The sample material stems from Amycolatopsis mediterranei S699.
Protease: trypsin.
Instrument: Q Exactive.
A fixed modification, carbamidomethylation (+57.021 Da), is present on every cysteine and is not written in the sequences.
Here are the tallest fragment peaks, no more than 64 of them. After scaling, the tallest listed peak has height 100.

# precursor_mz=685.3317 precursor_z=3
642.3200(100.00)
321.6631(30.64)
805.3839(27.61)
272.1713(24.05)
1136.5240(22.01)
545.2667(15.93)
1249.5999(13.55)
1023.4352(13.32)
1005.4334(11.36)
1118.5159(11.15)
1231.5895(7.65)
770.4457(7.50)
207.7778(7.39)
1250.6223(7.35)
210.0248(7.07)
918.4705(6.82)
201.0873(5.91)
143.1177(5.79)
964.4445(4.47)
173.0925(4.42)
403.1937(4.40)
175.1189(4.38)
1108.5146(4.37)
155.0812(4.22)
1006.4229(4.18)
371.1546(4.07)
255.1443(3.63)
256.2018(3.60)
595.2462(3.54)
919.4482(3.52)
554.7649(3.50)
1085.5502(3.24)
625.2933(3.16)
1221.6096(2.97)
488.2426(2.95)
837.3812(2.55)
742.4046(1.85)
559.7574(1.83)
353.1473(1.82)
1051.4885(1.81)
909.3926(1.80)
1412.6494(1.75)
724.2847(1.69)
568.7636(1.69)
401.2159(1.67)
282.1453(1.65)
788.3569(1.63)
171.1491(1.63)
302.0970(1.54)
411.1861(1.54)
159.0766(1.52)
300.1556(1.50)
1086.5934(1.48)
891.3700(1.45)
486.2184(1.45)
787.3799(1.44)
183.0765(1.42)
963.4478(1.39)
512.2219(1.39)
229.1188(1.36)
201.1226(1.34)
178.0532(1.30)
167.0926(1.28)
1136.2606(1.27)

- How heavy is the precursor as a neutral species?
  (m/z − 1.00728) × 3 = 2052.973 Da.

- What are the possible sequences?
  1) EAVEIDHDNLLYPGSEPR: very strong, 99%

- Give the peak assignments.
  642.3200 = y6; 321.6631 = y6(2+); 805.3839 = y7; 272.1713 = y2; 1136.5240 = b10; 545.2667 = y5; 1249.5999 = b11; 1023.4352 = b9; 1005.4334 = b9-H2O; 1118.5159 = b10-H2O; 1231.5895 = b11-H2O; 918.4705 = y8; 201.0873 = b2; 173.0925 = a2; 403.1937 = y7(2+); 175.1189 = y1; 155.0812 = internal-PG; 371.1546 = internal-PGSE; 255.1443 = y2-NH3; 625.2933 = y6-NH3; 1221.6096 = a11; 488.2426 = y4; 559.7574 = b10-H2O(2+); 909.3926 = b8; 568.7636 = b10(2+); 401.2159 = y3; 282.1453 = b3-H2O; 788.3569 = y7-NH3; 411.1861 = b4-H2O; 300.1556 = b3; 787.3799 = y7-H2O; 183.0765 = b2-H2O; 512.2219 = b9(2+); 229.1188 = internal-VE; 201.1226 = internal-VE-CO

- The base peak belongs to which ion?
  m/z 642.3200 represents y6, namely the last 6 residues (PGSEPR), charge 1+.

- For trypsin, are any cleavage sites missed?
  None.

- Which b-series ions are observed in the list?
  b2, b3, b8, b9, b10 and b11.

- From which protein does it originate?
  Pyruvate dehydrogenase E1 component (aceE, A0A9R0NTZ8), residues 805 to 822.